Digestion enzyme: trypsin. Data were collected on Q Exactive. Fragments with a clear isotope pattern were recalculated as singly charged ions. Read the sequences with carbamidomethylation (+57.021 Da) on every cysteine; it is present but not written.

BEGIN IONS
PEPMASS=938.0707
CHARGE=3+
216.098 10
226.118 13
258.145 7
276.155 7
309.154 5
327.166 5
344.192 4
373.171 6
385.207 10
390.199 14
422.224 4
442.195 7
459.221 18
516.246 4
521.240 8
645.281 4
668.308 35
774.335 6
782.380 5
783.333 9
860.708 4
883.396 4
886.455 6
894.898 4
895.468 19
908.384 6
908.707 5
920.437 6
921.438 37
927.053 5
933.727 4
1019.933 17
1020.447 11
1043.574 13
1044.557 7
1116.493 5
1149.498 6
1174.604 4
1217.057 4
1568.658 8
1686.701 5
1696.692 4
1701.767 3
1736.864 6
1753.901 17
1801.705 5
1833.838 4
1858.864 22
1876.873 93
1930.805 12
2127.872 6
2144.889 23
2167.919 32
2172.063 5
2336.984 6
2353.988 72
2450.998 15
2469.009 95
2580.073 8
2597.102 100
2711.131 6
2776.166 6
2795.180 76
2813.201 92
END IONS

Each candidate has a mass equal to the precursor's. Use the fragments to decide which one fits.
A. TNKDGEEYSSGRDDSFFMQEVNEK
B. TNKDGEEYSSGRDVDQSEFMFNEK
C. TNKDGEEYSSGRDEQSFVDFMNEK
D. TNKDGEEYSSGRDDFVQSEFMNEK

Candidate C, TNKDGEEYSSGRDEQSFVDFMNEK. Per candidate, the matched b and y ions number 16 for A, 18 for B, 24 for C and 19 for D.

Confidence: 99%
Peak assignments: 216.098 = b2, 258.145 = y2-18, 276.155 = y2, 327.166 = b3-17, 344.192 = b3, 373.171 = y3-17, 390.199 = y3, 442.195 = b4-17, 459.221 = b4, 516.246 = b5, 521.240 = y4, 645.281 = b6, 668.308 = y5, 774.335 = b7, 783.333 = y6, 894.898 = y15^2, 1019.933 = y17^2, 1116.493 = y9, 1568.658 = b14, 1696.692 = b15, 1701.767 = y14, 1930.805 = b17, 2127.872 = b19-17, 2144.889 = b19, 2167.919 = y18, 2336.984 = y20-17, 2353.988 = y20, 2450.998 = y21-18, 2469.009 = y21, 2580.073 = y22-17, 2597.102 = y22, 2711.131 = y23